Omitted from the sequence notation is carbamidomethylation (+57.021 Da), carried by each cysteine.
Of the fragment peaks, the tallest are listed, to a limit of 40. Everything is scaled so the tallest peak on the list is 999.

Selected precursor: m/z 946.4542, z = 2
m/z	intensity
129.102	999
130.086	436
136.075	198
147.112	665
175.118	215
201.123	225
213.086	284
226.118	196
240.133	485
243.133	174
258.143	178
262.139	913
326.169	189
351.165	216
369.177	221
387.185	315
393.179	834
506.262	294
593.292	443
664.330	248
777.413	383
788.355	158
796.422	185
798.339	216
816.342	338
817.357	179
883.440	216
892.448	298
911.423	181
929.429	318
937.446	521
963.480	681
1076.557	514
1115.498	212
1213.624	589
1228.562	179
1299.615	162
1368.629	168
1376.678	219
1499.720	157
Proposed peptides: {"EKEEYHLADLASLMDK": "confident"}
Chemical formula: C82H130N20O29S | Calculated monoisotopic mass: 1890.9033 Da | Precursor mass error: -5.0 ppm | Backbone bonds with an ion: 14 of 15 | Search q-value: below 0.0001 | Species: Mus musculus
Identified fragments:
m/z 147.11: y1
m/z 262.14: y2
m/z 393.18: y3
m/z 506.26: y4
m/z 593.29: y5
m/z 664.33: y6
m/z 777.41: y7
m/z 892.45: y8
m/z 963.48: y9
m/z 1076.56: y10
m/z 1213.62: y11
m/z 1376.68: y12
m/z 258.14: b2
m/z 387.19: b3
m/z 816.34: b6
m/z 929.43: b7
m/z 1115.50: b9
m/z 1299.62: b11
m/z 1499.72: b13
m/z 129.10: y1-H2O
m/z 130.09: y1-NH3
m/z 240.13: b2-H2O
m/z 369.18: b3-H2O
m/z 798.34: b6-H2O
m/z 911.42: b7-H2O
m/z 1368.63: b12-H2O
m/z 788.36: a6
m/z 937.45: precursor-H2O²⁺
m/z 201.12: internal SL
m/z 136.08: immonium Y

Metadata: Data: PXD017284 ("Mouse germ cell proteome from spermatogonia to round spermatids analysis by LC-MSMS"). Organism: Mus musculus. The sample: material: male germ cells; fraction: fraction 1. The digesting enzyme was trypsin. Spectra from Q Exactive HF, fragmentation method HCD.